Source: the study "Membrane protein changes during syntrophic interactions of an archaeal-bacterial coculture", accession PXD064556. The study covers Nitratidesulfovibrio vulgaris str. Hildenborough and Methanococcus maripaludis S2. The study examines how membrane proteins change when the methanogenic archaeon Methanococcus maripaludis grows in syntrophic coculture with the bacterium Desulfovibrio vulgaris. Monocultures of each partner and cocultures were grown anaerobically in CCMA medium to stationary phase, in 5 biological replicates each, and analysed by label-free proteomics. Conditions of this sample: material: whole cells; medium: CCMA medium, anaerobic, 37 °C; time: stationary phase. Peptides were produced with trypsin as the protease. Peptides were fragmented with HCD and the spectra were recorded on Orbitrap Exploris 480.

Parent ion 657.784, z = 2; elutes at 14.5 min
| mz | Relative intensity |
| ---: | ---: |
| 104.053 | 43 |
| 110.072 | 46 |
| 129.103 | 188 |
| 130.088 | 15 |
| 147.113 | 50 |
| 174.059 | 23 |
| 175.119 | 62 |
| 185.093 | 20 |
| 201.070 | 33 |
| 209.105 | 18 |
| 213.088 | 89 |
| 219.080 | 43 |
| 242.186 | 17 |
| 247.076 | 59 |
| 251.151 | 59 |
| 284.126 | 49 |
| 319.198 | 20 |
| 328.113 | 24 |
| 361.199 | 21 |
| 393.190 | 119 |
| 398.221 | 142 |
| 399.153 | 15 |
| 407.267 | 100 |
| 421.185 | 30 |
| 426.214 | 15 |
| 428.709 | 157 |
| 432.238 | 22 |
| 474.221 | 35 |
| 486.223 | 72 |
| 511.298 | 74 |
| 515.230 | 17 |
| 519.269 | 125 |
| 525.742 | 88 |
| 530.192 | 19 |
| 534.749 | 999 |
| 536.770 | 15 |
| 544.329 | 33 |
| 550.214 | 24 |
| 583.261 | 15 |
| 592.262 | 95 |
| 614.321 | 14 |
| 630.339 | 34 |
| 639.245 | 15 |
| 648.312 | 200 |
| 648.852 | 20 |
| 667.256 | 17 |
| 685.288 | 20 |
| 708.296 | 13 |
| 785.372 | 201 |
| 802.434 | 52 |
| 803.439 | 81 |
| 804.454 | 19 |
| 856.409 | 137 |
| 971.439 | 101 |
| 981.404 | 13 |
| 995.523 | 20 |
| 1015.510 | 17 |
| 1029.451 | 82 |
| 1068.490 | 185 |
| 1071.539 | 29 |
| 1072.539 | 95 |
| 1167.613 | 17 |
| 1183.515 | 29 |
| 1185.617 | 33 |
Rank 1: MDPDAHESAWR
Confidence: 0.99
Not ruled out: n/a
Chemical formula: C55H79N17O19S | Monoisotopic mass: 1313.5459 Da | Bond coverage: 10 of 10 | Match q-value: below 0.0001 | Taxon: Nitratidesulfovibrio vulgaris | Neutral mass: 1313.553 Da | Residues whose order the peaks leave open: none
What each peak is: 175.119 y(1) +R | 361.199 y(2) +W | 432.238 y(3) +A | 519.269 y(4) +S | 648.312 y(5) +E | 785.372 y(6) +H | 393.190 y(6)^2 | 856.409 y(7) +A | 428.709 y(7)^2 | 971.439 y(8) +D | 486.223 y(8)^2 | 1068.490 y(9) +P | 534.749 y(9)^2 | 1183.515 y(10) +D | 592.262 y(10)^2 | 247.076 b(2) +MD | 530.192 b(5) +PDA | 667.256 b(6) +H | 525.742 y(9)-H2O^2 | 583.261 y(10)-H2O^2 | 219.080 a(2) | 185.093 DP-CO internal | 209.105 AH internal | 213.088 DP internal | 284.126 PDA internal | 328.113 DPD internal | 399.153 DPDA internal | 421.185 PDAH internal | 104.053 imm(M) | 110.072 imm(H)